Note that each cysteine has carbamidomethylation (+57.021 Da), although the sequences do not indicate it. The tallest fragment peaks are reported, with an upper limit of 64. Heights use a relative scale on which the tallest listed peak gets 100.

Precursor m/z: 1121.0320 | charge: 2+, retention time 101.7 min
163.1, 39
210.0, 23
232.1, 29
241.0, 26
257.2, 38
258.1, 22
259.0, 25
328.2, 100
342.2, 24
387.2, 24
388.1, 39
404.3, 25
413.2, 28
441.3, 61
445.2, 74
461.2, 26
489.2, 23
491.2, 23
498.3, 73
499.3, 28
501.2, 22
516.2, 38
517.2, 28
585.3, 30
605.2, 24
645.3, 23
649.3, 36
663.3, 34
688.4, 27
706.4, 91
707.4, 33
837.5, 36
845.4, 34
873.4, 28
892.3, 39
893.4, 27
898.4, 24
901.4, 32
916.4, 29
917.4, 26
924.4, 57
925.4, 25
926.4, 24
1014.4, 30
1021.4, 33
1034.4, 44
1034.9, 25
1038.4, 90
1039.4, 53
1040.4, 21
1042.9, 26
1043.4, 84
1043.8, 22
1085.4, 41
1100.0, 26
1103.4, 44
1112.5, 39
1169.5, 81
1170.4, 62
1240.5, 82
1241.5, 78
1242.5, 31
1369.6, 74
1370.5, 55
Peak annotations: 232.1 y2+, 328.2 b4+, 388.1 y4+, 413.2 a5+, 441.3 b5+, 445.2 y5+, 498.3 b6+, 499.3 b6+ M+1, 585.3 y12++, 645.3 b7+, 649.3 y7+, 706.4 y8+, 707.4 y8+ M+1, 837.5 y9+, 901.4 y19++, 924.4 y10+, 925.4 y10+ M+1, 1014.4 y22++, 1038.4 y11+, 1039.4 y11+ M+1, 1042.9 y23++, 1169.5 y12+, 1170.4 y12+ M+1, 1240.5 y13+, 1241.5 y13+ M+1, 1369.6 y14+, 1370.5 y14+ M+1
Assignment: (carb)-IGGGIGFGGLEAMNSMGGFGGVGR (85%) or anything else (15%)
Calculated mass: 2240.0467 Da; Precursor mass error: +1.2 ppm; Protein match: Myelin expression factor 2 (MYEF2, Q9P2K5); Residues: 377-400; Protein's organism: Homo sapiens; Neutral mass: 2240.049 Da; Residues the ladder does not order: G8-L10, G18-F19, G21-V22, G23-R24

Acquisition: The sample was prepared from Homo sapiens. Enzymatic digestion was performed using trypsin. Measured on Orbitrap Fusion Lumos (HCD). Fragment tolerance: 0.5 m/z.